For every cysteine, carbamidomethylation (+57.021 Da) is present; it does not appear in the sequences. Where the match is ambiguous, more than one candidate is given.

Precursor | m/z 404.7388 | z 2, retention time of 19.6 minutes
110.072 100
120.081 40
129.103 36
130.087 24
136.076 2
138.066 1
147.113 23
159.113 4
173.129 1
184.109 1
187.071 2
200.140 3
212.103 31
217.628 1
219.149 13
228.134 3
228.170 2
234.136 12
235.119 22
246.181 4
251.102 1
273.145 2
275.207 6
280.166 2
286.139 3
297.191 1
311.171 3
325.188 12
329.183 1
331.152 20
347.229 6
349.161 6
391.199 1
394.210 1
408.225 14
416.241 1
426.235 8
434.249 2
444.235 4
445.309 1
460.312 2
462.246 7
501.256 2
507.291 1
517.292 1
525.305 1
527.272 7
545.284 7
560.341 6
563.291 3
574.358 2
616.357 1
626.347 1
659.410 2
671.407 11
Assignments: 147.113 y1 +K, 246.181 y2 +V, 347.229 y3 +T, 460.312 y4 +I, 574.358 y5 +N, 671.407 y6 +P, 235.119 b2 +HP, 349.161 b3 +N, 462.246 b4 +I, 563.291 b5 +T, 129.103 y1-H2O, 130.087 y1-NH3, 228.170 y2-H2O, 331.152 b3-H2O, 444.235 b4-H2O, 545.284 b5-H2O, 273.145 b5-H2O²⁺, 434.249 a4, 184.109 internal-PN-CO, 200.140 internal-NI-CO, 212.103 internal-PN, 228.134 internal-NI, 311.171 internal-NIT-H2O, 325.188 internal-PNI, 329.183 internal-NIT, 426.235 internal-PNIT, 525.305 internal-PNITV, 110.072 H immonium
ID: HPNITVK, firm, 99%
Formula: C36H61N11O10
Error: +3.4 ppm
Matched intensity: 73%
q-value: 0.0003
Source protein: Uncharacterized protein (HMPREF9195_01512, A0AA87NTU1)
Observed mass: 807.463 Da

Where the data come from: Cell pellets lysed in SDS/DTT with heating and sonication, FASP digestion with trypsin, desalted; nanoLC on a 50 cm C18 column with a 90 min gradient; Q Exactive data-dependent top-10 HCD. Enzyme: trypsin. Acquisition instrument: Q Exactive.